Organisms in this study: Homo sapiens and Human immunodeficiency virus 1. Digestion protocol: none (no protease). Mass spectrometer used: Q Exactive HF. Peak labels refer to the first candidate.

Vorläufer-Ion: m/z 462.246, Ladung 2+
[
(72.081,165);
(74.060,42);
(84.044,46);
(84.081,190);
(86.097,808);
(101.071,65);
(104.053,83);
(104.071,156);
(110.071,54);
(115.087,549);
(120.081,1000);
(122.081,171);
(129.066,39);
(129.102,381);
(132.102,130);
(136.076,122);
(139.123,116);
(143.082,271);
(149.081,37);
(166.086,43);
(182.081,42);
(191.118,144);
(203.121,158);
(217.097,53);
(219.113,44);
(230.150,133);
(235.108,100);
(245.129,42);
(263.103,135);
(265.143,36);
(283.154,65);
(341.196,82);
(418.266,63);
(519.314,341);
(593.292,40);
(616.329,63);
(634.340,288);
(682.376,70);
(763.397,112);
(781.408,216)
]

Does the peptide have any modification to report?
Modifications to report: none.

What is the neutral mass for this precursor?
That works out to 922.477 Da: (m/z − 1.00728) × 2.

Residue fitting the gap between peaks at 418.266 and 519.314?
Subtraction gives 101.048, which matches the residue mass of threonine (T) (101.048).

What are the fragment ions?
132.102 y1+ +L
418.266 y4+ +KTG
519.314 y5+ +T
634.340 y6+ +D
781.408 y7+ +F
143.082 b2+ +AA
616.329 y6-H2O+
763.397 y7-H2O+
115.087 a2+
191.118 int(AF-CO)
219.113 int(AF)
230.150 int(TK)
235.108 int(FD-CO)
263.103 int(FD)
74.060 immonium T
84.081 immonium K-NH3
86.097 immonium L/I
120.081 immonium F

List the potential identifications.
AAFDTKTGL - 99%

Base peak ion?
The ion immonium F gives the peak at m/z 120.081; it corresponds to the immonium ion of phenylalanine.

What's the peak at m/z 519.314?
The ion at m/z 519.314 is y5+, corresponding to the last 5 residues (TKTGL), charge 1+.